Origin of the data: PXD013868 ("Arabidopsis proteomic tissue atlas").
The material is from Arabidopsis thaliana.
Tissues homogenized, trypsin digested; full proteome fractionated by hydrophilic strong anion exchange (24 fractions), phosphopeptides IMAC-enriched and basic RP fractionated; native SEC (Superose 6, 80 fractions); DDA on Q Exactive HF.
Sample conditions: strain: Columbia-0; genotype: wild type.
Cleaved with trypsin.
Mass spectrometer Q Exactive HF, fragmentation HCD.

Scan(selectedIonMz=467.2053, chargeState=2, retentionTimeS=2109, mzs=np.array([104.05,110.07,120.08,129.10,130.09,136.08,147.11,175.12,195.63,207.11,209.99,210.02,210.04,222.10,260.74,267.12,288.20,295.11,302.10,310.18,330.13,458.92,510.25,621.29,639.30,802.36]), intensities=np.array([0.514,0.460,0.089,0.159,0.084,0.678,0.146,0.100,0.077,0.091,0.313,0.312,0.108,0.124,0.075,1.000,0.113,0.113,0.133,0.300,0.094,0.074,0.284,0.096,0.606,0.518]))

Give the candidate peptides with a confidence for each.
1. MYEAEYK (99%)

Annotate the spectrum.
104.05 immonium M; 129.10 y1-H2O; 130.09 y1-NH3; 136.08 immonium Y; 147.11 y1; 267.12 a2; 295.11 b2; 310.18 y2; 330.13 int EAE; 510.25 y4; 639.30 y5; 802.36 y6

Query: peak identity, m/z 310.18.
Identity of m/z 310.18: y2 - the last 2 residues (YK), charge 1+.

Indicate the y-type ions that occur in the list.
y1, y2, y4, y5 and y6.

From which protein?
Transmembrane protein (DUF616) (EMB2756, F4HV06), residues 267 to 273; number of other genes with the same peptide: 5.

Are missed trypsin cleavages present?
Missed sites: 0.